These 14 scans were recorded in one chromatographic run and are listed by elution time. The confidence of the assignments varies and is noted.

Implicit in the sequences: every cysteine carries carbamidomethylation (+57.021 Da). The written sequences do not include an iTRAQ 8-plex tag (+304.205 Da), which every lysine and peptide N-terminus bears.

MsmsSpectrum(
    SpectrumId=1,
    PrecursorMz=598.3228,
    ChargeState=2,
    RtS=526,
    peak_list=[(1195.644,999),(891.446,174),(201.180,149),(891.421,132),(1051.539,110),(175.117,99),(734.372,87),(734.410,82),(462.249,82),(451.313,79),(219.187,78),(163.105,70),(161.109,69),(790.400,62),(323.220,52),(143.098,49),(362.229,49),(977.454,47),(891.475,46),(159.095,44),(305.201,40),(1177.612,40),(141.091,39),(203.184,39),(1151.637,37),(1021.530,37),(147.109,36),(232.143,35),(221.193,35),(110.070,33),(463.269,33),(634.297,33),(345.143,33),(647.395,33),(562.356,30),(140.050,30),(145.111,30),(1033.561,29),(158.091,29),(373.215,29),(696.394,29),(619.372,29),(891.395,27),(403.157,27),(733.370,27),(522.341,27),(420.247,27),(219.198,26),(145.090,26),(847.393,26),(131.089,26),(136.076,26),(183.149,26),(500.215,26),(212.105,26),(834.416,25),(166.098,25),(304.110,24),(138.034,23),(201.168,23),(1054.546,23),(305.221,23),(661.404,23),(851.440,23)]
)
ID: GTVGDMVGR
Reliability: 90%
Runners-up: none
Calculated mass: 1194.6334 Da
Cleavages seen: 7 of 8
Protein match: Late embryogenesis abundant protein group 2 protein dehydrin (DHN1, E5FHY3)
Residues: 104-112
Taxon: Arachis hypogaea
Order taken from the database: M6-V7
Assignments:
| m/z | ion |
|---|---|
| 1195.644 | prec |
| 175.117 | y1 |
| 734.410 | b5 |
| 462.249 | y4 |
| 362.229 | b1 |
| 1021.530 | b8 |
| 232.143 | y2 |
| 634.297 | y6 |
| 562.356 | b3 |
| 158.091 | y1-NH3 |
| 619.372 | b4 |
| 733.370 | y7 |
| 834.416 | y8 |

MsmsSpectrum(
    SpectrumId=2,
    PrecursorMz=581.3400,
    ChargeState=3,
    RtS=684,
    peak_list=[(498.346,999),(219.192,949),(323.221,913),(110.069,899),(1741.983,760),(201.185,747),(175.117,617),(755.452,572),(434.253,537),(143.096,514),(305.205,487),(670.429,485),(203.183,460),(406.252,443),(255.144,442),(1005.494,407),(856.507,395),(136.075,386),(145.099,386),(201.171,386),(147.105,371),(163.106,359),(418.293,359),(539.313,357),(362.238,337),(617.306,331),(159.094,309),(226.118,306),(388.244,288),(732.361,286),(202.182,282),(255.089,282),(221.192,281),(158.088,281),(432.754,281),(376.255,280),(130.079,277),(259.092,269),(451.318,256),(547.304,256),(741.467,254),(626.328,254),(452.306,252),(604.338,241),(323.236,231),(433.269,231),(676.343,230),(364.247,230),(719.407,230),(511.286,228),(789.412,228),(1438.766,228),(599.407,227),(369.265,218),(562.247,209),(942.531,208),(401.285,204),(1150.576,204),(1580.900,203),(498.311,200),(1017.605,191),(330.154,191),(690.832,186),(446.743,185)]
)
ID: KSELEFQPR
Reliability: 90%
Runners-up: none
Calculated mass: 1740.9984 Da
Cleavages seen: 5 of 8
Order taken from the database: S2-E3, F6-P8
Assignments:
| m/z | ion |
|---|---|
| 175.117 | y1 |
| 255.144 | y2-NH3 |
| 1005.494 | y8 |
| 547.304 | y4 |
| 676.343 | y5 |
| 789.412 | y6 |
| 369.265 | b1++ |

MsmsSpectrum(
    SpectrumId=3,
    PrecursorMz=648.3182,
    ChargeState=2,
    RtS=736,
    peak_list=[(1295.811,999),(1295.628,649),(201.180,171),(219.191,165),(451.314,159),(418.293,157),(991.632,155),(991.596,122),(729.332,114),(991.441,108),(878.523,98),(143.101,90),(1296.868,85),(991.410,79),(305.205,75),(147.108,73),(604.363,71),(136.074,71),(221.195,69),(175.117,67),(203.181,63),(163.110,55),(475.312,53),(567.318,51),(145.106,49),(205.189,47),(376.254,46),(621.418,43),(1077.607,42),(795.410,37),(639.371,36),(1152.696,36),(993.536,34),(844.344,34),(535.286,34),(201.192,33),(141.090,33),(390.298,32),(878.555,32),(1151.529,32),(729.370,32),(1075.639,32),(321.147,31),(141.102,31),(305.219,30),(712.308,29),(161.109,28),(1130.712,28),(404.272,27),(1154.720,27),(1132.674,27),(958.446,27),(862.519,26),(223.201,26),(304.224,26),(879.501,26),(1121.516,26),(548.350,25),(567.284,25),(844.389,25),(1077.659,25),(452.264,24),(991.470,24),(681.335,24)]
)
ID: FDNNYYR
Reliability: 90%
Runners-up: none
Calculated mass: 1294.6249 Da
Cleavages seen: 5 of 6
Order taken from the database: N4-Y5
Assignments:
| m/z | ion |
|---|---|
| 1295.628 | prec |
| 729.332 | y5 |
| 136.074 | Imm-Y |
| 175.117 | y1 |
| 567.318 | b2 |
| 844.344 | y6 |
| 321.147 | y2-NH3 |
| 712.308 | y5-NH3 |
| 958.446 | b5 |
| 1121.516 | b6 |
| 681.335 | b3 |

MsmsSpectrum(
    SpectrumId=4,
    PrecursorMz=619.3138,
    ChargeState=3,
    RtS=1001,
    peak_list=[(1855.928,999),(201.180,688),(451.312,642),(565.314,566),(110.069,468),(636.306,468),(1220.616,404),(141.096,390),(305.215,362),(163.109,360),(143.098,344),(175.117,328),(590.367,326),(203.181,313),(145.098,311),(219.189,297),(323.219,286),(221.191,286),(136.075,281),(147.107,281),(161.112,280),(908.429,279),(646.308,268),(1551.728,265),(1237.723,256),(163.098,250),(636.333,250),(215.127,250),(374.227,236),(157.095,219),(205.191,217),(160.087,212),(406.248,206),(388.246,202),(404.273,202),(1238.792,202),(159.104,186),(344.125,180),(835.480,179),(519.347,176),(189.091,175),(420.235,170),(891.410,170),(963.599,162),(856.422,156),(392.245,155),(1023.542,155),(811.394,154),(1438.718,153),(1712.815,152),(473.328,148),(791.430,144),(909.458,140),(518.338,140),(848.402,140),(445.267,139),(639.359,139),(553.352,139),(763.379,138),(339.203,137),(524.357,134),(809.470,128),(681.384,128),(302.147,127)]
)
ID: SEDVGRPMDFVGSR
Reliability: 99%
Runners-up: none
Calculated mass: 1854.9201 Da
Cleavages seen: 7 of 13
Order taken from the database: E2-D3, V4-R6, P7-D9, G12-S13
Assignments:
| m/z | ion |
|---|---|
| 1855.928 | prec |
| 565.314 | y5 |
| 636.306 | b3 |
| 1220.616 | y11 |
| 175.117 | y1 |
| 908.429 | y8 |
| 646.308 | b9++ |
| 160.087 | y3++ |
| 891.410 | y8-NH3 |
| 392.245 | b1 |
| 1438.718 | b10 |
| 302.147 | y3-NH3 |

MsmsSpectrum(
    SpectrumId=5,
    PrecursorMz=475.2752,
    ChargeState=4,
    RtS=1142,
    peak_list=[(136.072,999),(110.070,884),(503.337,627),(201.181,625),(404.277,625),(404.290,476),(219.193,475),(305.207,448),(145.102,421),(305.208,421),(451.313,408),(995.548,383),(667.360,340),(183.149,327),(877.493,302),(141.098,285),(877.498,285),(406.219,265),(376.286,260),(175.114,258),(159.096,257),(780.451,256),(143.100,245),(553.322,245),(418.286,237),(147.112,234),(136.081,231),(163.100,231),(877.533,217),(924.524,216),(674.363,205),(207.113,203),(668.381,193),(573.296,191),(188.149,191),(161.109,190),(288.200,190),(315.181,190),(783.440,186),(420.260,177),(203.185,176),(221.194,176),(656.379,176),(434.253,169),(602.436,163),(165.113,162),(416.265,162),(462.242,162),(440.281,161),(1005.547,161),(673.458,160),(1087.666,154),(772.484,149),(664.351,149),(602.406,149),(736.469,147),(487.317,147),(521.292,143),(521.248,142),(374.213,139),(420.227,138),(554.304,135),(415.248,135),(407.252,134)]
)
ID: VVVAYGGAPINHQLR
Reliability: 99%
Runners-up: none
Calculated mass: 1897.0841 Da
Cleavages seen: 9 of 14
Order taken from the database: V2-A4, Y5-G6, G7-A8, L14-R15
Assignments:
| m/z | ion |
|---|---|
| 110.070 | Imm-H |
| 404.277 | b1 |
| 667.360 | y5 |
| 877.498 | y7 |
| 376.286 | a1 |
| 780.451 | y6 |
| 553.322 | y4 |
| 288.200 | y2 |
| 416.265 | y3 |
| 462.242 | internal PINH |
| 1005.547 | y9 |
| 673.458 | b4 |

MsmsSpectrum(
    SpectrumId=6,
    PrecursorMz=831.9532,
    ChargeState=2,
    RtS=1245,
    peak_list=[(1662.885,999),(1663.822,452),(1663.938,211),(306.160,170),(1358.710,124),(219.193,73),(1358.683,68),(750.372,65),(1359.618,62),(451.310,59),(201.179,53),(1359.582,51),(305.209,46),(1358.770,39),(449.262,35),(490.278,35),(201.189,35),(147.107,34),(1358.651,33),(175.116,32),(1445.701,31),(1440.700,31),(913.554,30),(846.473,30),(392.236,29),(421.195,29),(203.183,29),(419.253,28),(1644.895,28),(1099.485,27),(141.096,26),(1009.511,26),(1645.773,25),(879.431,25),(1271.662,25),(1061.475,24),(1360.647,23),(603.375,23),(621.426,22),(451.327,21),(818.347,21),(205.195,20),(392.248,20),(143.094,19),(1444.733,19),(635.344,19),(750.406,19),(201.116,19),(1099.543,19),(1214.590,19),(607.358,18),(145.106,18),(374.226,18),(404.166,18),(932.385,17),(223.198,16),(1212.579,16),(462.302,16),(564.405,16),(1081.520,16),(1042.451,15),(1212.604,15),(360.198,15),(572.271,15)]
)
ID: SGWDEYGIK
Reliability: 90%
Runners-up: none
Calculated mass: 1661.8874 Da
Cleavages seen: 8 of 8
Order taken from the database: none
Assignments:
| m/z | ion |
|---|---|
| 1662.885 | prec |
| 750.372 | b4 |
| 451.310 | y1 |
| 449.262 | b2 |
| 1099.485 | b7 |
| 879.431 | b5 |
| 1271.662 | y8 |
| 621.426 | y3 |
| 392.248 | b1 |
| 635.344 | b3 |
| 607.358 | a3 |
| 1212.579 | b8 |
| 564.405 | y2 |

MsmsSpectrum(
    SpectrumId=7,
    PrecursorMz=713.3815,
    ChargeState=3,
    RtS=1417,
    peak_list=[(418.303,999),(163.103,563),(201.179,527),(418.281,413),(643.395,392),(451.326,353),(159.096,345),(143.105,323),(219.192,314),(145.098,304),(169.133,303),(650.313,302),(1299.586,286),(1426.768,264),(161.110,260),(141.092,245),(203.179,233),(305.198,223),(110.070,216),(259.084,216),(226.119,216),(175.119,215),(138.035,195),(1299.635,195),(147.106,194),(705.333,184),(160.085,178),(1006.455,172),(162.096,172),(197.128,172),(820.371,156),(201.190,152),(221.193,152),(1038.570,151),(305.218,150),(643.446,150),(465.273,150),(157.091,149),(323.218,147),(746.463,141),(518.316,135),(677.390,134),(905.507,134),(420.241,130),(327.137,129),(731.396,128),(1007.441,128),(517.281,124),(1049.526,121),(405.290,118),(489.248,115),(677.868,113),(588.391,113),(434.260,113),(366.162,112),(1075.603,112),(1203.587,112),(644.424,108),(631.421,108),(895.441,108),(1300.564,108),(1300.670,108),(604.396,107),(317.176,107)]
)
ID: IPQPVPPVADDCEQLR
Reliability: 90%
Runners-up: none
Calculated mass: 2137.1144 Da
Cleavages seen: 6 of 15
Order taken from the database: P2-Q3, P4-V5, P6-D10, C12-L15
Assignments:
| m/z | ion |
|---|---|
| 418.303 | b1 |
| 643.395 | b3 |
| 650.313 | y11++ |
| 1299.586 | y11 |
| 175.119 | y1 |
| 705.333 | y5 |
| 820.371 | y6 |

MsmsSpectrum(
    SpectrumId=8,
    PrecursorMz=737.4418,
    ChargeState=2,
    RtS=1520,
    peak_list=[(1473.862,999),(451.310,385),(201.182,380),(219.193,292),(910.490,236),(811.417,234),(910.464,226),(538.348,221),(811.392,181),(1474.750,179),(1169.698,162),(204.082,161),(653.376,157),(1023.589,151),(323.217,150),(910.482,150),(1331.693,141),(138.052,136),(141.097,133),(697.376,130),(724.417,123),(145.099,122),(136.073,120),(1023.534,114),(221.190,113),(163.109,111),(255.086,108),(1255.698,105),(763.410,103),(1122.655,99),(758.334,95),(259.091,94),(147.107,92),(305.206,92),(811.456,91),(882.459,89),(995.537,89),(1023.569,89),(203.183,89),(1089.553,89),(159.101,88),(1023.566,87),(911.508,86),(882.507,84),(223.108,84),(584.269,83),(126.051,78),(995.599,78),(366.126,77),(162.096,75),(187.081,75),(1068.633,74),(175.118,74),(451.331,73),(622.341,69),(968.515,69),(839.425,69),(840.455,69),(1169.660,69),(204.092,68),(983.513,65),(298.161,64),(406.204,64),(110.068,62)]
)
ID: SEIEFLK
Reliability: 50%
Runners-up: TSRISSSK (confidence 5%)
Assignments, taking the likeliest candidate:
| m/z | ion |
|---|---|
| 451.310 | y1 |
| 910.482 | b5 |
| 763.410 | b4 |
| 1023.566 | b6 |

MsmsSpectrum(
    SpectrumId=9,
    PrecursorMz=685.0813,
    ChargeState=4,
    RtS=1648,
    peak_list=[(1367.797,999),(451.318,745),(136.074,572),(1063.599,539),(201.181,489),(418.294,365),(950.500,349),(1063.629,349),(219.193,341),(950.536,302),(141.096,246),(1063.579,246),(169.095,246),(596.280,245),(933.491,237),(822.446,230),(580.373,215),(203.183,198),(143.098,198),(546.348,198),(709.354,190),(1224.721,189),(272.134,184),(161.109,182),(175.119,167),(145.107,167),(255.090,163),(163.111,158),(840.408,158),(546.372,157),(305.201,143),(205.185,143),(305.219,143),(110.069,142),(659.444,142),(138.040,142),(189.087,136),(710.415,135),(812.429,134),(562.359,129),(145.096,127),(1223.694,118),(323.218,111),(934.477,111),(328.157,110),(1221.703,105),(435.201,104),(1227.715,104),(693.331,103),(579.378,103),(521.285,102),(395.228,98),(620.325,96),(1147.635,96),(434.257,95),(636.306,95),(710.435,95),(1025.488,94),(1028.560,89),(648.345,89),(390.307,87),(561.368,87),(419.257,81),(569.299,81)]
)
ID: SEDGFAGGYGVAGGGDYYMQK
Reliability: 90%
Runners-up: none
Calculated mass: 2736.2951 Da
Cleavages seen: 8 of 20
Order taken from the database: S1-E2, A6-G8, Y9-Y18
Assignments:
| m/z | ion |
|---|---|
| 451.318 | y1 |
| 136.074 | Imm-Y |
| 596.280 | y7-NH3++ |
| 840.408 | b5 |
| 710.415 | y3 |
| 562.359 | y2-NH3 |
| 693.331 | b4 |
| 579.378 | y2 |
| 521.285 | b2 |
| 636.306 | b3 |
| 1025.488 | b8 |
| 561.368 | y2-H2O |

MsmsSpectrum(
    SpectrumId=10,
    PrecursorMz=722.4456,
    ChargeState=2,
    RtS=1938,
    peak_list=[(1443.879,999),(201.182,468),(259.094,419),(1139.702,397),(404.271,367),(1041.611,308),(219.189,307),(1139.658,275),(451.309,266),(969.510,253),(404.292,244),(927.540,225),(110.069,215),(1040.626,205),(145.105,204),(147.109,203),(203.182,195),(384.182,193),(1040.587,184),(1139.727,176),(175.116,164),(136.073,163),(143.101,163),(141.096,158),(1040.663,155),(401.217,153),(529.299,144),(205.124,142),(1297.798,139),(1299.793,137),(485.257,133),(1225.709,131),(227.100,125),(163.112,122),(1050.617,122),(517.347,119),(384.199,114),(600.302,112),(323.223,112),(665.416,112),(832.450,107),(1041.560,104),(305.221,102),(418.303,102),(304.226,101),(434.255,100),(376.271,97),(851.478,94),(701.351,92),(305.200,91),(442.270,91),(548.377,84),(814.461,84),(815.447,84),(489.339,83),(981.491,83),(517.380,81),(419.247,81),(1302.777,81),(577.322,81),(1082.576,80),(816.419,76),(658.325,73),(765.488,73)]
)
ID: VLLLTAQPER
Reliability: 90%
Runners-up: none
Calculated mass: 1442.8764 Da
Cleavages seen: 6 of 9
Order taken from the database: A6-Q7, P8-E9
Assignments:
| m/z | ion |
|---|---|
| 1443.879 | prec |
| 927.540 | y8 |
| 1040.626 | y9 |
| 384.182 | y3-NH3 |
| 175.116 | y1 |
| 401.217 | y3 |
| 600.302 | y5 |
| 701.351 | y6 |

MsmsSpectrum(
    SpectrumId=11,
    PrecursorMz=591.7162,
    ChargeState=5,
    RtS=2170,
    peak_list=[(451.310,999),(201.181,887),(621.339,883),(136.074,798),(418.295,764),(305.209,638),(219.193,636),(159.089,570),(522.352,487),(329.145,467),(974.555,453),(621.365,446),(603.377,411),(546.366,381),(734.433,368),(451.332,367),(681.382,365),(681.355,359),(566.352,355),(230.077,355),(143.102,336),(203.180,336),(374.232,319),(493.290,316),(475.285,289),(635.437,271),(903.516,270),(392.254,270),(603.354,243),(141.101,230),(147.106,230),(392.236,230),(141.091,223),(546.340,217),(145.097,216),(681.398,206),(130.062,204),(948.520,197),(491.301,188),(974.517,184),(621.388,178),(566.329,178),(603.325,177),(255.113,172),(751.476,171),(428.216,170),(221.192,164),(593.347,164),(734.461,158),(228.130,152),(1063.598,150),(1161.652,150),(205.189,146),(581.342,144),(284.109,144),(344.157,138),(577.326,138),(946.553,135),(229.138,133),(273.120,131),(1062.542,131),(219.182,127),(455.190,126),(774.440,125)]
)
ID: STQIVDNVVQGSQASVENIDDK
Reliability: 90%
Runners-up: none
Calculated mass: 2953.5454 Da
Cleavages seen: 8 of 21
Order taken from the database: S1-T2, V5-D6, N7-V8, V9-I19
Assignments:
| m/z | ion |
|---|---|
| 451.310 | y1 |
| 621.339 | b3 |
| 305.209 | whole tag |
| 329.145 | internal VDN |
| 734.433 | b4 |
| 681.382 | y3 |
| 566.352 | y2 |
| 493.290 | b2 |
| 475.285 | b2-H2O |
| 948.520 | b6 |
| 603.325 | y8-H2O++ |
| 428.216 | internal VDNV |
| 593.347 | a3 |
| 1161.652 | b8 |
| 344.157 | internal GSQA |
| 273.120 | internal QGS |

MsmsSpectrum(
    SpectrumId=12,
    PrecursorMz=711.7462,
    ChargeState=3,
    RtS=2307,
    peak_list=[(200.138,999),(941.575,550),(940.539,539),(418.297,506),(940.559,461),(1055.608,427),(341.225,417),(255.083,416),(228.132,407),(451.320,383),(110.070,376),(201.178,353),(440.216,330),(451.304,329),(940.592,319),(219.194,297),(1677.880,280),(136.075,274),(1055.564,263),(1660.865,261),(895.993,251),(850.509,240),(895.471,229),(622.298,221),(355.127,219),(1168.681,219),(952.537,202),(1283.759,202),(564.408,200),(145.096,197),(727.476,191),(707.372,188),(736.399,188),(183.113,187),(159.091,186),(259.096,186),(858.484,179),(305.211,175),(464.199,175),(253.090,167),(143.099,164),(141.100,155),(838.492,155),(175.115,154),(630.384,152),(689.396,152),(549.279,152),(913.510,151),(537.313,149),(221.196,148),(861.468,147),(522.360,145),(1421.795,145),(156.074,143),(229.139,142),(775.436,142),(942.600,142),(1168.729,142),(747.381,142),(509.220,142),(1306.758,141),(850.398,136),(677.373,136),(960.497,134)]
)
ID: LPTYAPLLWDHAK
Reliability: 90%
Runners-up: none
Calculated mass: 2132.2244 Da
Cleavages seen: 5 of 12
Order taken from the database: P2-A5, P6-L7, L8-H11
Assignments:
| m/z | ion |
|---|---|
| 418.297 | b1 |
| 1055.608 | y6-H2O |
| 451.320 | y1 |
| 110.070 | Imm-H |
| 136.075 | Imm-Y |
| 850.509 | b5 |
| 1168.681 | y7-H2O |
| 1283.759 | y8 |
| 159.091 | Imm-W |
| 858.484 | y12++ |
| 537.313 | y6++ |
| 522.360 | y2 |

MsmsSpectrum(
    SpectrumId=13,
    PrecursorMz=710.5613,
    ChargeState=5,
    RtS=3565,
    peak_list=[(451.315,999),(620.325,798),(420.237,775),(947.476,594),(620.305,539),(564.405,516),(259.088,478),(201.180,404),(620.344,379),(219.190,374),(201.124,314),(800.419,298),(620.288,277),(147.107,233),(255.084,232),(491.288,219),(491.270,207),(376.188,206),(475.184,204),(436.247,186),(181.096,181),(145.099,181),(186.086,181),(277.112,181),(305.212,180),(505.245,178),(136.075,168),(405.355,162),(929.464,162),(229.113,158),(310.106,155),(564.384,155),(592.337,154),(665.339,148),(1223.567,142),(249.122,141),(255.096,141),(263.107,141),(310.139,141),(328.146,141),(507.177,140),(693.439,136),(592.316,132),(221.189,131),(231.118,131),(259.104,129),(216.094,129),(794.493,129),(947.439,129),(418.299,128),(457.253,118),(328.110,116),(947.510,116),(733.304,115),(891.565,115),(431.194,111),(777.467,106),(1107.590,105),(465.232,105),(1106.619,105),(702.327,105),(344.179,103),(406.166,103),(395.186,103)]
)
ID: DAEPTEFEESIGQALFDLENTNTELK
Reliability: 90%
Runners-up: none
Calculated mass: 3547.7667 Da
Cleavages seen: 9 of 25
Protein match: 40S ribosomal protein S7 (Ahy_B05g075091, A0A444Z0F7)
Residues: 68-93
Taxon: Arachis hypogaea
Order taken from the database: P4-E6, F7-E8, E9-N22
Assignments:
| m/z | ion |
|---|---|
| 451.315 | y1 |
| 620.325 | b3 |
| 420.237 | b1 |
| 947.476 | b6 |
| 564.405 | y2 |
| 800.419 | b5-H2O |
| 491.270 | b2 |
| 376.188 | internal LFD |
| 305.212 | whole tag |
| 929.464 | b6-H2O |
| 1223.567 | b8 |
| 693.439 | y3 |
| 592.316 | a3 |
| 794.493 | y4 |
| 733.304 | internal PTEFEE |
| 777.467 | y4-NH3 |
| 1106.619 | y7-NH3 |
| 344.179 | internal TEL |

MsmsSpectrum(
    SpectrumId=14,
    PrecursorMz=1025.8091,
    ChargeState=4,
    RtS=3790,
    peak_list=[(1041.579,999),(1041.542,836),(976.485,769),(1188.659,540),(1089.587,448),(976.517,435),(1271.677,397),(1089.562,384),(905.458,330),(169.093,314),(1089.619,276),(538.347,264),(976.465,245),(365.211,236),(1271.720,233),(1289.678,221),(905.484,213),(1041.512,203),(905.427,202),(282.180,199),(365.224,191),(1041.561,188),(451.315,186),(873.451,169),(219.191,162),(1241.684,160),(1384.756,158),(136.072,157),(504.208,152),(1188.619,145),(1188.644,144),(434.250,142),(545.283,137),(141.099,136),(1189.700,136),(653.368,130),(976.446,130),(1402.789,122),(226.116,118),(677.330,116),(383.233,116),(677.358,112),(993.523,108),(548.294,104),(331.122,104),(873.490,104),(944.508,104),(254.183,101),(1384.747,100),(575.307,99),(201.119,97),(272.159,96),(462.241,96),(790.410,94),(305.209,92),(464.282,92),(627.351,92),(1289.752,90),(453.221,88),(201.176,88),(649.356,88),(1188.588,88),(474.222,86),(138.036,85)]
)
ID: ENELDALVTIGSDAATVLAIGGYPAITVPAGYDSK
Reliability: 99%
Runners-up: none
Calculated mass: 4099.1826 Da
Cleavages seen: 17 of 34
Order taken from the database: G11-I26, T27-V28, G31-Y32
Assignments:
| m/z | ion |
|---|---|
| 976.485 | b6 |
| 1271.677 | b9-H2O |
| 1089.562 | b7 |
| 905.458 | b5 |
| 1089.619 | y19-H2O++ |
| 538.347 | y2 |
| 1289.678 | b9 |
| 282.180 | internal PAI |
| 1041.561 | y7 |
| 451.315 | y1 |
| 873.451 | y5 |
| 1241.684 | y9 |
| 1384.756 | b10-H2O |
| 136.072 | Imm-Y |
| 504.208 | internal PAGYD |
| 1188.644 | b8 |
| 434.250 | b1 |
| 653.368 | y3 |
| 1402.789 | b10 |
| 226.116 | internal PAG |
| 677.330 | b3 |
| 548.294 | b2 |
| 331.122 | internal GSDA |
| 944.508 | y6 |
| 272.159 | internal TIG |
| 790.410 | b4 |
| 305.209 | whole tag |
| 649.356 | a3 |

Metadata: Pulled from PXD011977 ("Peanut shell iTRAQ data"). The sample originates from Arachis hypogaea. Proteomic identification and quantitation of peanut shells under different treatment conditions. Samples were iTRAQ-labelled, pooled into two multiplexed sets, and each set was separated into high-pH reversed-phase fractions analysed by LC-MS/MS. Sample conditions: run type: fraction series; material: shell; extract: high-pH reversed-phase peptide fraction; itraq channels: mixed treatment conditions. Protease: trypsin. Data were collected on TripleTOF 5600.